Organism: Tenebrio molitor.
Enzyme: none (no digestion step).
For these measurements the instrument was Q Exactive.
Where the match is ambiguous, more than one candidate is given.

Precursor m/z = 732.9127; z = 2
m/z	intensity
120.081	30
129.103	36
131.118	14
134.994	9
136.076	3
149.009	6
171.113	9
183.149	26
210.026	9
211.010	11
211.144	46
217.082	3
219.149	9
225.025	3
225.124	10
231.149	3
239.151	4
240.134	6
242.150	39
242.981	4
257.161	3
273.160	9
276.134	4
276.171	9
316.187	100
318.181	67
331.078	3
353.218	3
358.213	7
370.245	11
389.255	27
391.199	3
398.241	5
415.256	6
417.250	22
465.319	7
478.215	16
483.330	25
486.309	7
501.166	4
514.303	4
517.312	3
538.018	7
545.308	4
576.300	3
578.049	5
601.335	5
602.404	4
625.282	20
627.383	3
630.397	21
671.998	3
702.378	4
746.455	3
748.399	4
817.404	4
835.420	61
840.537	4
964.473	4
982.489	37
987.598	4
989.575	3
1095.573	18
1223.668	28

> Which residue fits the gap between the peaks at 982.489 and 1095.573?
Here the gap is 113.084, a match for leucine or isoleucine (L/I) with its residue mass of 113.084.

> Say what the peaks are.
120.081 → imm(F)
217.082 → y2-H2O
225.124 → b2-NH3
242.150 → b2
353.218 → b3-NH3
358.213 → internal LFP
370.245 → b3
389.255 → internal KLF
391.199 → internal FKD
465.319 → b4-H2O
478.215 → y4
483.330 → b4
486.309 → internal KLFP
517.312 → internal QKLF
601.335 → internal PIFKD
602.404 → a5
625.282 → y5
630.397 → b5
702.378 → internal PIFKDT
817.404 → y7-H2O
835.420 → y7
840.537 → b7
964.473 → y8-H2O
982.489 → y8
987.598 → b8
1095.573 → y9
1223.668 → y10

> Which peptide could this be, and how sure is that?
IQKLFPIFKDTD (secure)

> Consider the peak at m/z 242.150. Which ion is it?
The peak at m/z 242.150 comes from b2, that is, the first 2 residues (IQ), charge 1+.

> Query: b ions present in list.
b2, b3, b4, b5, b7 and b8.

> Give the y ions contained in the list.
y4, y5, y7, y8, y9 and y10.